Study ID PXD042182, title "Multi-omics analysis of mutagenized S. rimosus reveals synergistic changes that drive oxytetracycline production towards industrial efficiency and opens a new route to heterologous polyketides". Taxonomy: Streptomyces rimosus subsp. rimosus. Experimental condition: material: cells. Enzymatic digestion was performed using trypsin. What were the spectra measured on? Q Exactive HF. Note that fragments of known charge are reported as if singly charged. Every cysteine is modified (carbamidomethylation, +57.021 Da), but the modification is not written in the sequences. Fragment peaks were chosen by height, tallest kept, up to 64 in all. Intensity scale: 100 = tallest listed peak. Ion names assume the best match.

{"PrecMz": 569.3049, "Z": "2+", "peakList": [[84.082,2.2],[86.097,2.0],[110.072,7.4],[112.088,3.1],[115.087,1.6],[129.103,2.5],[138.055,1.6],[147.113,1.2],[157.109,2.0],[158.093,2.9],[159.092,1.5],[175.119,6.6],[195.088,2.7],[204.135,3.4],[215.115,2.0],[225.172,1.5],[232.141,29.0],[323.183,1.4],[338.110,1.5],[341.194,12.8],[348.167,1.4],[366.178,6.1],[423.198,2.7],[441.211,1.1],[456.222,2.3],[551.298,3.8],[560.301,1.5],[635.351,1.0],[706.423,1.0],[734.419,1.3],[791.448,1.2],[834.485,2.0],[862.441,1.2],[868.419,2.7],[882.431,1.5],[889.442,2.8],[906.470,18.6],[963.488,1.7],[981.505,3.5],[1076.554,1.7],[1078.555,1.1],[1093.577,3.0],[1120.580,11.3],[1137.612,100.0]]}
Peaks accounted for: 86.097 immonium L/I, 112.088 immonium R-NH3, 157.109 y1-H2O+, 158.093 y1-NH3+, 175.119 y1+, 215.115 y2-NH3+, 232.141 y2+, 560.301 precursor-H2O++, 635.351 b5+, 706.423 a6+, 734.419 b6+, 791.448 b7+, 868.419 y8+, 889.442 b8-NH3+, 906.470 b8+, 963.488 b9+, 981.505 y9+, 1137.612 precursor+
Interpretation: RLTYTVGDGR
Certainty: 0.99
Chemical formula: C48H80N16O16
Monoisotopic mass: 1136.5938 Da
Precursor error: +1.3 ppm
Bond coverage: 7 of 9
Taxon: Streptomyces rimosus
Order taken from the database: T3-T5